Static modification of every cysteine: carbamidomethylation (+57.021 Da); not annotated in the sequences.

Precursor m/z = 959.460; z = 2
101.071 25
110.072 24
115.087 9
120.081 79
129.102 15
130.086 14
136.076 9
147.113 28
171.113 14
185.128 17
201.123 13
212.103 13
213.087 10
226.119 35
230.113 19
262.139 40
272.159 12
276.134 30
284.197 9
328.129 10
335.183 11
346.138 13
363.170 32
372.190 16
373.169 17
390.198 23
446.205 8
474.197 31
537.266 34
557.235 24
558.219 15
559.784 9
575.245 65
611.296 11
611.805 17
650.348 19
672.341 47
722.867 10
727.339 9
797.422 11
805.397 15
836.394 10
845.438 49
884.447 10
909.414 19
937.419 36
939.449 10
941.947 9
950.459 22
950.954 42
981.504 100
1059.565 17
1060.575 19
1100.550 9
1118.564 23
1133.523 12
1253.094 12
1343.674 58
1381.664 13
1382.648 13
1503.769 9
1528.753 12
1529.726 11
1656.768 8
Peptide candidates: {"[-17.0265]-QSFQTPQHPSFLFQDK": 0.99}
Chemical formula: C89H124N22O26; Calculated mass: 1916.9057 Da; Backbone bonds with an ion: 12 of 15
Marked peaks: 101.07: Q immonium, 110.07: H immonium, 120.08: F immonium, 129.10: y1-18, 130.09: y1-17, 147.11: y1, 212.10: internal QT-18, 226.12: internal PQ, 230.11: internal QT, 262.14: y2, 276.13: internal FQ, 328.13: b3-18, 346.14: b3, 372.19: y3-18, 373.17: y3-17, 390.20: y3, 446.21: a4, 474.20: b4, 537.27: y4, 557.24: b5-18, 558.22: b5-17, 559.78: y9^2+, 575.25: b5, 650.35: y5, 672.34: y11^2+, 722.87: y12^2+, 797.42: y6, 884.45: y7, 937.42: b8, 950.46: precursor-18^2+, 950.95: precursor-17^2+, 981.50: y8, 1100.55: y9-18, 1118.56: y9, 1343.67: y11, 1381.66: b12, 1656.77: b14

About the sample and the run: Biological source: Homo sapiens. Fragmentation mode: HCD.